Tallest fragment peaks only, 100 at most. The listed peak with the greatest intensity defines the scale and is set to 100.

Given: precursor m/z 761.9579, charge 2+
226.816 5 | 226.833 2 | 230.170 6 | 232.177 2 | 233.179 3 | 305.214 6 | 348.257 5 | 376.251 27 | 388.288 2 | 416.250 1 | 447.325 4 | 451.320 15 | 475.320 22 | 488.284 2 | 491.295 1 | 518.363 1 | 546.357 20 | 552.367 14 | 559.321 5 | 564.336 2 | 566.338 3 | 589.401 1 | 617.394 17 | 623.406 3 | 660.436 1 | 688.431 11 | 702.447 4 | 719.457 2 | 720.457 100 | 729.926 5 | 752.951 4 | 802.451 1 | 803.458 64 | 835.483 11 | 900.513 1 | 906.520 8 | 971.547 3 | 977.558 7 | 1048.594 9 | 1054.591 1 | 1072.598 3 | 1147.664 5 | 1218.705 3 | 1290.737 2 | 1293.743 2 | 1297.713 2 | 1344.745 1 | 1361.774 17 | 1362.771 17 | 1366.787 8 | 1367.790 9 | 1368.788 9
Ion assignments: 720.457 is y4, 803.458 is b6, 376.251 is b1, 475.320 is b2, 546.357 is b3, 617.394 is b4, 451.320 is y1, 552.367 is y2, 688.431 is b5, 835.483 is y5, 1048.594 is y8, 906.520 is y6, 977.558 is y7, 305.214 is cleaved tag, 348.257 is a1, 1147.664 is y9, 447.325 is a2, 752.951 is prec-H2O^2, 702.447 is y4-H2O, 971.547 is b8, 623.406 is y3, 1072.598 is b9, 589.401 is a4, 900.513 is b7, 518.363 is a3, 660.436 is a5, 1054.591 is b9-H2O
Hits:
* [TMTpro]-AVAAADPATK[TMTpro], 0.99
Elemental formula: C55[13C]14H117N13[15N]4O20 | Error: +0.0 ppm | Matched intensity: 76% | Cleavages seen: 9 of 9 | Order not shown by the fragments: none

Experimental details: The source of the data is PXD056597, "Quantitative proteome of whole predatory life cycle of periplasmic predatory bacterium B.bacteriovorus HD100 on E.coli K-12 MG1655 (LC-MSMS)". The analysed material came from Bdellovibrio bacteriovorus HD100. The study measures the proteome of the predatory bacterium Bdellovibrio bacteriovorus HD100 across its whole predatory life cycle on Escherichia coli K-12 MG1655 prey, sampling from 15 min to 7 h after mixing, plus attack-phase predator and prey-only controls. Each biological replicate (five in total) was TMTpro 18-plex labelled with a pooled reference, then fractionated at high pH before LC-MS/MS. Sample details: strain: HD100 and K-12 MG1655; material: cell pellet; genotype: wild type; medium: Ca/HEPES buffer. The protease used was trypsin. The instrument used was Orbitrap Fusion Lumos.